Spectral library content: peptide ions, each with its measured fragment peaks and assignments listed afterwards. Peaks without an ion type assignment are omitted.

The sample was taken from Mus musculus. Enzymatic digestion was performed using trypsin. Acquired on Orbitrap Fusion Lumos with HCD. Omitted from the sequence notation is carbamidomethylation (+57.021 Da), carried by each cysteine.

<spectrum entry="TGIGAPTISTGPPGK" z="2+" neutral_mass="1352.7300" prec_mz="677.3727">
<MZ>129.1018 159.0761 171.1127 199.1074 228.1343 272.1610 301.1870 311.1711 329.1816 372.2244 380.2300 382.2088 398.2400 400.2194 455.2618 477.7671 556.3099 643.3419 668.3643 756.4246 857.4751 936.5111 954.5268 1025.5642 1082.5836</MZ>
<rel_int>0.038 0.057 0.047 0.029 0.034 0.032 0.077 0.051 0.055 0.153 0.025 0.094 0.249 0.104 0.156 0.159 0.083 0.154 0.043 0.075 0.067 0.062 1.000 0.078 0.291</rel_int>
<assignment>"y1-H2O" "b2" "int. GI" "int. PT" "int. GIG" "b3" "y3" "b4-H2O" "b4" "a5" "y4-H2O" "b5-H2O" "y4" "b5" "y5" "y10²⁺" "y6" "y7" "parent-H2O²⁺" "y8" "y9" "y10-H2O" "y10" "y11" "y12"</assignment>
</spectrum>
Estimated probability: 99%